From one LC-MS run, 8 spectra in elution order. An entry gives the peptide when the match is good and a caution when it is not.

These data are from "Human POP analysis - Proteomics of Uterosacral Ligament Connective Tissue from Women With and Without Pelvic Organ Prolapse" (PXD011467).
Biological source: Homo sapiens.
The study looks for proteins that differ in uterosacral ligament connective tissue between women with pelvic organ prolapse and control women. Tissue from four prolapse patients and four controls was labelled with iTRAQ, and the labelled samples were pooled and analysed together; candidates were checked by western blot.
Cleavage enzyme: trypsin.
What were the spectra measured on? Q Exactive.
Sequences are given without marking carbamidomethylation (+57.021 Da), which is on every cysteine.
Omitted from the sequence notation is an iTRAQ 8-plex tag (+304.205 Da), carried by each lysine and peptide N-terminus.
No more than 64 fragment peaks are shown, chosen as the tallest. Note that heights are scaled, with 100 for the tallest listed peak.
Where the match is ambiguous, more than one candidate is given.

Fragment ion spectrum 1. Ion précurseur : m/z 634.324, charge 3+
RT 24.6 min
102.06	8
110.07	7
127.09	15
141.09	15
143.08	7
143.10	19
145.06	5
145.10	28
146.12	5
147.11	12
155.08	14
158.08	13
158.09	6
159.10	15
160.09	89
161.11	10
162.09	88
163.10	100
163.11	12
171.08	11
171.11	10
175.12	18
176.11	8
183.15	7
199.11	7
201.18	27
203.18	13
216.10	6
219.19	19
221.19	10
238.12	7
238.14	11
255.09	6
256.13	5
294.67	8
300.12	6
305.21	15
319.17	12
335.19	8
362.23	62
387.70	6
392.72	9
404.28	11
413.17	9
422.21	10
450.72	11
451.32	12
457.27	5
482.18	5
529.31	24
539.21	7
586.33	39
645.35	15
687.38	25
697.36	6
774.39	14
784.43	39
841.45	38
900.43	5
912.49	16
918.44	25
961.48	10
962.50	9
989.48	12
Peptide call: GP[Oxidation]P[Oxidation]GESGAAGPTGPIGSR
Match confidence: 75%
Could also be: anything else (prob. 25%)
Ions assigned: 175.12 (y1); 319.17 (y3); 160.09 (y3++); 529.31 (y5); 586.33 (y6); 687.38 (y7); 784.43 (y8); 392.72 (y8++); 841.45 (y9); 912.49 (y10); 362.23 (b1); 645.35 (b4); 774.39 (b5); 918.44 (b7); 989.48 (b8); 158.09 (y1-NH3); 335.19 (y7-H2O++); 900.43 (b7-H2O); 127.09 (GP-CO internal); 143.08 (AA internal); 145.06 (SG internal); 155.08 (GP internal); 171.08 (P[Oxidation]G internal); 171.11 (IG internal); 199.11 (PT internal); 216.10 (SGA internal); 238.12 (GPT-H2O internal); 256.13 (GPT internal); 300.12 (P[Oxidation]GE internal); 413.17 (P[Oxidation]P[Oxidation]GE internal); 102.06 (imm. E)

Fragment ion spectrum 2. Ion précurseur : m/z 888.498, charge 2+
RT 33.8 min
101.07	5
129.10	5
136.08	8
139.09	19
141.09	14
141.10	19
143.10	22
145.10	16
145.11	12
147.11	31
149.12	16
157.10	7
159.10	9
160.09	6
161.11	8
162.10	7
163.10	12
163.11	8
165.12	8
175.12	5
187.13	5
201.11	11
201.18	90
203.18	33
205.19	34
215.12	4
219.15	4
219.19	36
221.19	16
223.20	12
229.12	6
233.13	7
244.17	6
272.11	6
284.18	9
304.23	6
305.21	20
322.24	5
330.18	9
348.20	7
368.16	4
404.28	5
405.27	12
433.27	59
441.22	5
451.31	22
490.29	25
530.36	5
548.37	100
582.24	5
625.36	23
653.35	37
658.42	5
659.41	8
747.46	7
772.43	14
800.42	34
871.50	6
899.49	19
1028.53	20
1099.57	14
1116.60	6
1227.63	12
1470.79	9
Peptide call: QGYFVEAQPK selected as M+1
Match confidence: 99%
Could also be: none
Ions assigned: 451.31 (y1); 548.37 (y2); 747.46 (y4); 433.27 (b1); 490.29 (b2); 653.35 (b3); 800.42 (b4); 899.49 (b5); 1028.53 (b6); 1099.57 (b7); 1227.63 (b8); 530.36 (y2-H2O); 658.42 (y3-H2O); 405.27 (a1); 625.36 (a3); 772.43 (a4); 871.50 (a5); 368.16 (GYF internal); 101.07 (imm. Q); 136.08 (imm. Y); 305.21 (tag ion)

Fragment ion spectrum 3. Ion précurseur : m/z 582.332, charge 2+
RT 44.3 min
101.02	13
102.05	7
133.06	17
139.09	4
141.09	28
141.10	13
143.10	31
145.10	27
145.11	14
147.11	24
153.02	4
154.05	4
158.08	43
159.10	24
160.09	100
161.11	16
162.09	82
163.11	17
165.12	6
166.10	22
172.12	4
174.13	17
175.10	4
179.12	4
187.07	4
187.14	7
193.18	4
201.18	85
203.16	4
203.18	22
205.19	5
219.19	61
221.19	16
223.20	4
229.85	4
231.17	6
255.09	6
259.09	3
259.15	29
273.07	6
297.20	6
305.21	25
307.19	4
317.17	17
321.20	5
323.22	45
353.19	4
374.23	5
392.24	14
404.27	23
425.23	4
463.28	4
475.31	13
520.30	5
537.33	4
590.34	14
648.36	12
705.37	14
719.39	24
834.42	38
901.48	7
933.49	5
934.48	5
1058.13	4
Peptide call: SAGQGEVLV
Match confidence: 90%
Could also be: none
Ions assigned: 231.17 (y2); 392.24 (b1); 463.28 (b2); 520.30 (b3); 648.36 (b4); 705.37 (b5); 834.42 (b6); 933.49 (b7); 102.05 (imm. E); 305.21 (tag ion); 934.48 (b7 isotope)

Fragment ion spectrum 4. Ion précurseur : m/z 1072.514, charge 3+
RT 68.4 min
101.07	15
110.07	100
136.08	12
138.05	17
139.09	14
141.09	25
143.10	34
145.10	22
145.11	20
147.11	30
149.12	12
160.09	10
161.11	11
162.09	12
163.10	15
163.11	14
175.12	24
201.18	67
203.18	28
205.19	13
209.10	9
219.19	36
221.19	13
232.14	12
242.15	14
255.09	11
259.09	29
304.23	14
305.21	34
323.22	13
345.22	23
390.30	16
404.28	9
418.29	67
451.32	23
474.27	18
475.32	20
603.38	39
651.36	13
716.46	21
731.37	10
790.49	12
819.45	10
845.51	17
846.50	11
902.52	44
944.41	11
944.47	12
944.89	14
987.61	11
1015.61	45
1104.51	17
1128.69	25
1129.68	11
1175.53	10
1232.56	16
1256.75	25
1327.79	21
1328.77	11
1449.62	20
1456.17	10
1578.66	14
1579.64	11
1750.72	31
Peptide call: LGQLEGLLQAHGDEGCGACGGVQEELGR selected as M+1
Match confidence: 80%
Could also be: LGQLEGLLQ[Deamidated]AHGDEGCGACGGVQEELGR (prob. 20%)
The extra dalton could be deamidation or an isotope peak.
Ions assigned, taking the likeliest candidate: 175.12 (y1); 232.14 (y2); 345.22 (y3); 474.27 (y4); 731.37 (y6); 944.47 (y9); 1104.51 (y10); 1175.53 (y11); 1232.56 (y12); 1449.62 (y14); 1578.66 (y15); 1750.72 (y17); 418.29 (b1); 475.32 (b2); 603.38 (b3); 716.46 (b4); 845.51 (b5); 902.52 (b6); 1015.61 (b7); 1128.69 (b8); 1256.75 (b9); 1327.79 (b10); 390.30 (a1); 987.61 (a7); 209.10 (AH internal); 242.15 (QL internal); 259.09 (EE internal); 101.07 (imm. Q); 110.07 (imm. H)

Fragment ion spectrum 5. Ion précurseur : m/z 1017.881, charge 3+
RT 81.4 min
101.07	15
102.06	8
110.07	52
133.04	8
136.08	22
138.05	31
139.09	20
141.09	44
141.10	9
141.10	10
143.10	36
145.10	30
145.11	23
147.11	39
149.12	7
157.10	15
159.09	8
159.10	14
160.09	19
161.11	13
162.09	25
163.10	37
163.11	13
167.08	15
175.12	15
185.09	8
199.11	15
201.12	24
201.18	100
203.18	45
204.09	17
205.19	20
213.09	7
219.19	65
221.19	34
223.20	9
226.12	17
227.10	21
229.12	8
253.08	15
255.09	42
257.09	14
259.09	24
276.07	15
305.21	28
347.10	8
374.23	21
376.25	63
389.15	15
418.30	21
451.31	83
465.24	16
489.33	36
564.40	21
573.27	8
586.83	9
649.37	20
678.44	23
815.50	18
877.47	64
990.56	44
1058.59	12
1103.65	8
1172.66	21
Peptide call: ALCLDLLSLSAACDALDQHNLK selected as M+2
Match confidence: 99%
Could also be: none
Ions assigned: 451.31 (y1); 564.40 (y2); 678.44 (y3); 815.50 (y4); 1058.59 (y6); 376.25 (b1); 489.33 (b2); 649.37 (b3); 877.47 (b5); 990.56 (b6); 1103.65 (b7); 1172.66 (b8-H2O); 347.10 (ACD internal); 101.07 (imm. Q); 110.07 (imm. H); 133.04 (imm. C(cam)); 305.21 (tag ion)

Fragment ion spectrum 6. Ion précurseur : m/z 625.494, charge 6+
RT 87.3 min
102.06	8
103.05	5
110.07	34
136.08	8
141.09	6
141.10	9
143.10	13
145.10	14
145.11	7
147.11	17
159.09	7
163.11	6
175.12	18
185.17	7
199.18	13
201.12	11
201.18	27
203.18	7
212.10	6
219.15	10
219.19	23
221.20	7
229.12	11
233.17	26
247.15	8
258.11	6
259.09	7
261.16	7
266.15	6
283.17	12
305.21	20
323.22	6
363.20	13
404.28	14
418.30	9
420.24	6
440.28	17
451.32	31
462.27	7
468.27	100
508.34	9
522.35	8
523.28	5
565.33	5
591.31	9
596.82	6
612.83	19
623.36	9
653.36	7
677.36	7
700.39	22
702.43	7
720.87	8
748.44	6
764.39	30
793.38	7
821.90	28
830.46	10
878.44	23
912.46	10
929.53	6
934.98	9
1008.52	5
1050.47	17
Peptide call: YPPPAVESDAADIVFLIDSSEGVRPDGFAHIR selected as M+3
Match confidence: 90%
Could also be: none
Ions assigned: 175.12 (y1); 700.39 (y6); 912.46 (y8); 612.83 (y11++); 677.36 (y12++); 720.87 (y13++); 764.39 (y14++); 821.90 (y15++); 878.44 (y16++); 934.98 (y17++); 1008.52 (y18++); 468.27 (b1); 565.33 (b2); 830.46 (b5); 929.53 (b6); 440.28 (a1); 201.12 (VE-CO internal); 219.15 (VF-CO internal); 229.12 (VE internal); 233.17 (FL-CO internal); 247.15 (VF internal); 258.11 (DAA internal); 261.16 (FL internal); 266.15 (PPA internal); 363.20 (PPPA internal); 462.27 (PPPAV internal); 591.31 (PPPAVE internal); 102.06 (imm. E); 110.07 (imm. H); 136.08 (imm. Y); 305.21 (tag ion)

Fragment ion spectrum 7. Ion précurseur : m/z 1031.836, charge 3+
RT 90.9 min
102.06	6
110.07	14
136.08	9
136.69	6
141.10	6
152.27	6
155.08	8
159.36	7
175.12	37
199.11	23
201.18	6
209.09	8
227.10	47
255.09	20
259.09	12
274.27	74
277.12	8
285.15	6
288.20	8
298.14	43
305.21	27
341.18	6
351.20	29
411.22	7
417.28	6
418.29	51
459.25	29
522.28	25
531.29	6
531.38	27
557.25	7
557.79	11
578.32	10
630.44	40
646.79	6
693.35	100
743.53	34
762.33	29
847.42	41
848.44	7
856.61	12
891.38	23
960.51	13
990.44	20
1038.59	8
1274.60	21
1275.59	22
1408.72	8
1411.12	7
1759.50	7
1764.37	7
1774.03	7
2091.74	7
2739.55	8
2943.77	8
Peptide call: ICDPGLTAFEPEALGNLVEGMDFHR selected as M+1
Match confidence: 60%
Could also be: ICDPGLTAFEPEALGN[Deamidated]LVEGMDFHR (prob. 40%)
The extra dalton could be deamidation or an isotope peak.
Ions assigned, taking the likeliest candidate: 175.12 (y1); 459.25 (y3); 762.33 (y6); 891.38 (y7); 990.44 (y8); 1274.60 (y11); 418.29 (b1); 578.32 (b2); 693.35 (b3); 847.42 (b5); 960.51 (b6); 1408.72 (b10); 557.25 (y4-NH3); 285.15 (LGN internal); 298.14 (PEA internal); 411.22 (PEAL internal); 102.06 (imm. E); 110.07 (imm. H)

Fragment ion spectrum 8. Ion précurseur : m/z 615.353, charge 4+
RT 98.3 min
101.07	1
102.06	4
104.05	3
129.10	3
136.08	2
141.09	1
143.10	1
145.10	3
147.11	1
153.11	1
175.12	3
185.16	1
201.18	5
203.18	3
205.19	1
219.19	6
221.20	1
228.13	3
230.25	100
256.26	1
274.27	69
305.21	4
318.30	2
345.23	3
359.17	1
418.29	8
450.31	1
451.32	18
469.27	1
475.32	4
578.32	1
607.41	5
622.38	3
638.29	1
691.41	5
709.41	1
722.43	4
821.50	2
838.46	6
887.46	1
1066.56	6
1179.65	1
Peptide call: LGFSEVELVQMVVDGVK selected as M+1
Match confidence: 95%
Could also be: none
Ions assigned: 451.32 (y1); 607.41 (y3); 722.43 (y4); 821.50 (y5); 418.29 (b1); 475.32 (b2); 622.38 (b3); 709.41 (b4); 838.46 (b5); 1066.56 (b7); 1179.65 (b8); 691.41 (b4-H2O); 359.17 (VQM internal); 101.07 (imm. Q); 102.06 (imm. E); 104.05 (imm. M); 305.21 (tag ion)